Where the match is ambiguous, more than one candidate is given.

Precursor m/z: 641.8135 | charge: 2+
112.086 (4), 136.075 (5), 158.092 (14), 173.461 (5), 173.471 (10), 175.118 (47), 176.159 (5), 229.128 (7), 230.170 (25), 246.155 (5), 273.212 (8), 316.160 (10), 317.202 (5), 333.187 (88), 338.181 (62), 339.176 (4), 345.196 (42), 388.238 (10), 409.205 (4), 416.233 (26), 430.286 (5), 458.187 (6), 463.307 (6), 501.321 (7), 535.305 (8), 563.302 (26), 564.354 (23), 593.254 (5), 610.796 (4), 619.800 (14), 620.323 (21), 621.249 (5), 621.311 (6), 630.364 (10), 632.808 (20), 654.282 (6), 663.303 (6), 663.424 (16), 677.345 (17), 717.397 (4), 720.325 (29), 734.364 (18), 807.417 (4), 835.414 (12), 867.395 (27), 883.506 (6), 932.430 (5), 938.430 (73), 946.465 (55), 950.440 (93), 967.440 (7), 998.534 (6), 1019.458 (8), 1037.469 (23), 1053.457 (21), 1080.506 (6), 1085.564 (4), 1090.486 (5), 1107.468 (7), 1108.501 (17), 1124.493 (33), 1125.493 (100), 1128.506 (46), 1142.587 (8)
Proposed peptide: (tmt)-DAFGGGTDSAR
Confidence in the match: 99%
Modified residues: a TMT 6/10/11-plex tag on the N-terminus
Chemical formula: C50[13C]4H84N15[15N]O20
Error: -2.2 ppm
Matched intensity: 57%
Cleavages seen: 10 of 10
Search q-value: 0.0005
From protein: J domain-containing protein (CTHT_0065710, G0SGB3)
Residues: 177-187
Observed mass: 1281.612 Da
Assigned peaks:
112.086 4 imm(R-17)
136.075 5 unassigned
158.092 14 y1-17
173.461 5 unassigned
173.471 10 unassigned
175.118 47 y1
176.159 5 unassigned
229.128 7 y2-17
230.170 25 whole tag
246.155 5 y2
273.212 8 unassigned
316.160 10 y3-17
317.202 5 a1
333.187 88 y3
338.181 62 unassigned
339.176 4 unassigned
345.196 42 b1
388.238 10 a2
409.205 4 unassigned
416.233 26 b2
430.286 5 unassigned
458.187 6 unassigned
463.307 6 unassigned
501.321 7 unassigned
535.305 8 a3
563.302 26 b3
564.354 23 unassigned
593.254 5 unassigned
610.796 4 unassigned
619.800 14 unassigned
620.323 21 b4
621.249 5 unassigned
621.311 6 unassigned
630.364 10 unassigned
632.808 20 prec-18^2
654.282 6 unassigned
663.303 6 y7
663.424 16 unassigned
677.345 17 b5
717.397 4 unassigned
720.325 29 y8
734.364 18 b6
807.417 4 a7
835.414 12 b7
867.395 27 y9
883.506 6 unassigned
932.430 5 b8-18
938.430 73 y10
946.465 55 unassigned
950.440 93 b8
967.440 7 unassigned
998.534 6 unassigned
1019.458 8 b9-18
1037.469 23 b9
1053.457 21 unassigned
1080.506 6 a10
1085.564 4 unassigned
1090.486 5 unassigned
1107.468 7 unassigned
1108.501 17 b10
1124.493 33 unassigned
1125.493 100 unassigned
1128.506 46 unassigned
1142.587 8 unassigned
Probably co-isolated: (tmt)-SIAESNDYR/2 at m/z 642.32, with 338.181 -> y2 | 430.286 -> b2 | 501.321 -> b3 | 630.364 -> b4 | 654.282 -> y5 | 717.397 -> b5 | 946.465 -> b7 | 967.440 -> y8

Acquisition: The sample analysed here came from Thermochaetoides thermophila. Sample conditions: strain: CGMCC 3.17990; material: mycelium; medium: CCM medium; time: 3 days growth; temperature: 30, 50 and 55 °C mixed in one TMT set; fraction: 5. Proteolytic enzyme: trypsin. The mass spectrometer used was Q Exactive Plus, with HCD as the fragmentation method.